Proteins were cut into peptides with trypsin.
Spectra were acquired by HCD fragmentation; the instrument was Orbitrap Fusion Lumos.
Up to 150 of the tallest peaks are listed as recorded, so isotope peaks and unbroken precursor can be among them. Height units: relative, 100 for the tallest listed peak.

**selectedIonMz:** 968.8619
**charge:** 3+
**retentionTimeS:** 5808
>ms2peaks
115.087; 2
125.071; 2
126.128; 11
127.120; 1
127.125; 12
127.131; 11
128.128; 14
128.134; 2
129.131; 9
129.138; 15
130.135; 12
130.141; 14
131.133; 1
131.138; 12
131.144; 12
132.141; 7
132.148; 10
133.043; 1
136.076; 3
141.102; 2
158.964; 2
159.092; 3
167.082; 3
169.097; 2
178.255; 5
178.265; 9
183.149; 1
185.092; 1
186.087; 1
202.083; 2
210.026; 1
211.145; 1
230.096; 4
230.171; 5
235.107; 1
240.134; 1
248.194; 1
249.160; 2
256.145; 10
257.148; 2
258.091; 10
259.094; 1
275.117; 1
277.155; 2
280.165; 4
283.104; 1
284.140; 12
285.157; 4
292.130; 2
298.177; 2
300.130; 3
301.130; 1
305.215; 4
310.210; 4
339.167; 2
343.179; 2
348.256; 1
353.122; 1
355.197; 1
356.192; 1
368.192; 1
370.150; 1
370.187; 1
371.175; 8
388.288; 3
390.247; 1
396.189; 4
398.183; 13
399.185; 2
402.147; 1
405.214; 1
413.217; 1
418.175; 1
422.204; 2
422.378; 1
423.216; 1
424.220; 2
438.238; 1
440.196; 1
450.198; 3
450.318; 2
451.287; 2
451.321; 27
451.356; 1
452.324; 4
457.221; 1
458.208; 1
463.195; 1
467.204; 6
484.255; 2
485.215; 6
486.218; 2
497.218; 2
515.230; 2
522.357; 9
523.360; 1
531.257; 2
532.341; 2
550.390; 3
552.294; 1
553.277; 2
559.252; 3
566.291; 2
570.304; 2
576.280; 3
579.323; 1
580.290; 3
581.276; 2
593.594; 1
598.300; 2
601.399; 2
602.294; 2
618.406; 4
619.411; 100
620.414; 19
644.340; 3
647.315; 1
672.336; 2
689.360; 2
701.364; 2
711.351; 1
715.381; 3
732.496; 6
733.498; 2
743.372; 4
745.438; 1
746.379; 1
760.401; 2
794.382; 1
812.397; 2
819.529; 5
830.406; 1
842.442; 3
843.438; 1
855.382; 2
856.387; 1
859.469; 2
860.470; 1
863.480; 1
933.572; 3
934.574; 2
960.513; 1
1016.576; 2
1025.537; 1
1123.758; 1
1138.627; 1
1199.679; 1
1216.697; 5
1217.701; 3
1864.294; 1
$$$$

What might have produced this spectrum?
LYQGNLAVTTLGSPC[Carbamidomethyl]LPWNSLPAK[TMTpro]
Probability: 99%
Competing matches: -

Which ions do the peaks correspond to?
619.411 (y3), 451.321 (y1), 620.414 (y3 isotope), 129.138 (reporter), 130.141 (reporter), 128.128 (reporter), 398.183 (int(PWN)), 127.125 (reporter), 284.140 (int(PW)), 131.138 (reporter), 131.144 (reporter), 130.135 (reporter), 126.128 (reporter), 127.131 (reporter), 132.148 (reporter), 258.091 (int(PC[Carbamidomethyl])), 256.145 (int(PW-CO)), 522.357 (y2), 129.131 (reporter), 371.175 (int(PC[Carbamidomethyl]L)), 132.141 (reporter), 485.215 (int(PWNS)), 732.496 (y4), 1216.697 (y8), 819.529 (y5), 452.324 (y1 isotope), 305.215 (tag ion), 280.165 (int(SLP-H2O)), 310.210 (y3++), 230.096 (int(PC[Carbamidomethyl]-CO)), 743.372 (b7-NH3), 285.157 (int(GNL)), 136.076 (imm Y), 159.092 (imm W), 576.280 (b5), 167.082 (int(SP-H2O)), 933.572 (y6), 559.252 (b5-NH3), 1217.701 (y8 isotope), 842.442 (b8-NH3), 300.130 (int(QGN)), 733.498 (y4 isotope), 760.401 (b7), 672.336 (b6-NH3), 601.399 (y3-H2O), 689.360 (b6), 292.130 (int(YQ)), 399.185 (int(PWN) isotope), 277.155 (b2), 859.469 (b8), 598.300 (int(PWNSL)), 257.148 (int(PW-CO) isotope), 202.083 (int(NS)), 934.574 (y6 isotope), 486.218 (int(PWNS) isotope), 249.160 (a2), 298.177 (int(SLP)), 141.102 (int(PA-CO)), 128.134 (reporter), 169.097 (int(PA)), 405.214 (b3), 402.147 (int(GSPC[Carbamidomethyl])), 356.192 (int(GNLA)), 960.513 (b9), 183.149 (int(LP-CO)), 523.360 (y2 isotope), 133.043 (imm C(cam)), 458.208 (int(SPC[Carbamidomethyl]L)), 259.094 (int(PC[Carbamidomethyl]) isotope), 211.145 (int(LP)), 860.470 (b8 isotope), 301.130 (int(WN)), 131.133 (reporter), 185.092 (int(SP)), 1199.679 (y8-NH3), 413.217 (int(QGNL)), 843.438 (b8-NH3 isotope), 463.195 (int(YQGN)), 186.087 (int(QG)), 355.197 (int(LGSP)), 127.120 (reporter)

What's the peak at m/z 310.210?
m/z 310.210 is assigned as y3++, that is, the last 3 residues (PAK), charge 2+.

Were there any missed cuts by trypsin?
None.